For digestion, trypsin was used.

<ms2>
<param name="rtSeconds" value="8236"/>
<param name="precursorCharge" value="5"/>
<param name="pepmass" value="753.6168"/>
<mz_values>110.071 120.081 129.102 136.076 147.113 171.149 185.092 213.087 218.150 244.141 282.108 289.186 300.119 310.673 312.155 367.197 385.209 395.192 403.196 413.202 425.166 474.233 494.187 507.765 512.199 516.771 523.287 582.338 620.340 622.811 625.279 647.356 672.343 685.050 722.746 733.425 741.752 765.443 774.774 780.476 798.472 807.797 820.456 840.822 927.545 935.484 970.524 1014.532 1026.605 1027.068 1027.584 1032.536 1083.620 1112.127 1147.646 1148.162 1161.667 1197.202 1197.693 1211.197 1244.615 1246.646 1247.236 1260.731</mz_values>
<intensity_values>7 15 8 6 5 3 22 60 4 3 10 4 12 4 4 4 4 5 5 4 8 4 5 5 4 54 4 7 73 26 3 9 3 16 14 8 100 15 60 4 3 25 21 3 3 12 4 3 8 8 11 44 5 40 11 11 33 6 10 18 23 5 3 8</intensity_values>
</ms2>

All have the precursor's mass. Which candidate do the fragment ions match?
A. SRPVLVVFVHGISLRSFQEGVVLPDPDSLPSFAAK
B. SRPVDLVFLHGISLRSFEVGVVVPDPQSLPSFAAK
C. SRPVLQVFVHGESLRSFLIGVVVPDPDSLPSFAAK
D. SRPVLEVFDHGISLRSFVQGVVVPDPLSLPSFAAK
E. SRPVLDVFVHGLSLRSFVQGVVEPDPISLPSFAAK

Best fit: C
Ion matches (b and y): 16 for A, 10 for B, 33 for C, 9 for D and 11 for E.

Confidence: confident
Fragment assignments: {"y1": 147.113, "y2": 218.150, "y3": 289.186, "y5": 523.287, "y6": 620.340, "y6++": 310.673, "y7": 733.425, "y8": 820.456, "y9": 935.484, "y10": 1032.536, "y10++": 516.771, "y12": 1244.615, "y12++": 622.811, "y13++": 672.343, "b2": 244.141, "b7": 780.476, "b8": 927.545, "b9": 1026.605, "b10++": 582.338, "b17++": 970.524, "b17+++": 647.356, "b18++": 1027.068, "b18+++": 685.050, "b19++": 1083.620, "b19+++": 722.746, "b20++": 1112.127, "b20+++": 741.752, "b21++": 1161.667, "b21+++": 774.774, "b22++": 1211.197, "b22+++": 807.797, "b23++": 1260.731, "b23+++": 840.822, "y1-H2O": 129.102, "y10-H2O": 1014.532, "y10-H2O++": 507.765, "internal-PS": 185.092, "internal-PD": 213.087, "internal-PDS-H2O": 282.108, "internal-PDS": 300.119, "internal-VPD": 312.155, "internal-SLPS": 385.209, "internal-PSFA": 403.196, "internal-PDSL": 413.202, "internal-PDPD": 425.166, "internal-PSFAA": 474.233, "internal-PDPDS": 512.199, "internal-PDPDSL": 625.279, "immonium H": 110.071, "immonium F": 120.081}